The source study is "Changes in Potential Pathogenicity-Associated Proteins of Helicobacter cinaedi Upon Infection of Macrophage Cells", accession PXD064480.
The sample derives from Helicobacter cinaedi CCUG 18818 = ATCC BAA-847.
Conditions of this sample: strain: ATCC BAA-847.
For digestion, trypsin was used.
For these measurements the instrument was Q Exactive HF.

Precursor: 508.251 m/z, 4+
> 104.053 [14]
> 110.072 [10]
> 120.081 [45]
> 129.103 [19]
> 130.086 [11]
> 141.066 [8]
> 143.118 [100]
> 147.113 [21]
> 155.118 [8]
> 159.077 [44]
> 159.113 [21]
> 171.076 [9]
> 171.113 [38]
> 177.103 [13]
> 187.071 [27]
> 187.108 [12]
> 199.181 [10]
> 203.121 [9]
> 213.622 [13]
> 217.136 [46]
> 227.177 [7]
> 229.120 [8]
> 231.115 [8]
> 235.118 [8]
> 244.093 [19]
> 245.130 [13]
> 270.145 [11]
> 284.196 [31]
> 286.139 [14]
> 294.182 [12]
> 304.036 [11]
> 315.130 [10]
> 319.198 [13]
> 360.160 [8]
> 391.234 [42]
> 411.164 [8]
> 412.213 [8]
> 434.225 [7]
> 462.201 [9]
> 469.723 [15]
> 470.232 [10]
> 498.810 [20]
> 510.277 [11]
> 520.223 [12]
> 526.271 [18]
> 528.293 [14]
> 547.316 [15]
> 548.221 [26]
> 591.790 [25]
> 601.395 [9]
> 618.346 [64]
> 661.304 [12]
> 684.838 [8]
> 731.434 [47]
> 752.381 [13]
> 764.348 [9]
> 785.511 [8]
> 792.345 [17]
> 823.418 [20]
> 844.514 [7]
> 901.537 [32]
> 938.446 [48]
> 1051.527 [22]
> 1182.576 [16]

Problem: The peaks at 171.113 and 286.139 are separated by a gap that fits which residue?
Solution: The interval measures 115.026 and matches aspartate (D), residue mass 115.027.

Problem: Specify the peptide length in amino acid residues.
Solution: 19 residues long.

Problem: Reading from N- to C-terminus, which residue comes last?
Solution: Lysine [K].

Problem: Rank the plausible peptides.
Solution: AVDAGFTSVMIDASHHPFK [99%]

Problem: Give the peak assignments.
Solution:
143.118: a2
938.446: y8
217.136: int(MI-28)
120.081: Imm-F
159.077: int(AS)
391.234: y3
171.113: b2
187.071: int(DA)
591.790: y10^2
1051.527: y9
159.113: int(SV-28)
147.113: y1
823.418: y7
244.093: int(DAG)
129.103: y1-18
526.271: y9^2
1182.576: y10
469.723: y8^2
286.139: b3
528.293: y4
104.053: Imm-M
245.130: int(MI)
752.381: y6
187.108: int(SV)
294.182: y2
130.086: y1-17
110.072: Imm-H
203.121: int(VM-28)
412.213: y7^2
229.120: int(ID)
141.066: int(AS-18)
360.160: int(MID)
684.838: y12^2
235.118: int(HP)
411.164: int(DASH)
231.115: int(VM)

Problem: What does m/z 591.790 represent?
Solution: Identity of m/z 591.790: y10^2 - the last 10 residues (MIDASHHPFK), charge 2+.

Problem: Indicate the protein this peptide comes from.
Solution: Fructose-1,6-bisphosphate aldolase, class II (fba, A0ABN0BAG8), residues 93 to 111.

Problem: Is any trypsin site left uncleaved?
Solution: No missed cleavages.

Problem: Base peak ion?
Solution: At m/z 143.118 the ion is a2, which denotes the first 2 residues (AV), charge 1+, minus CO.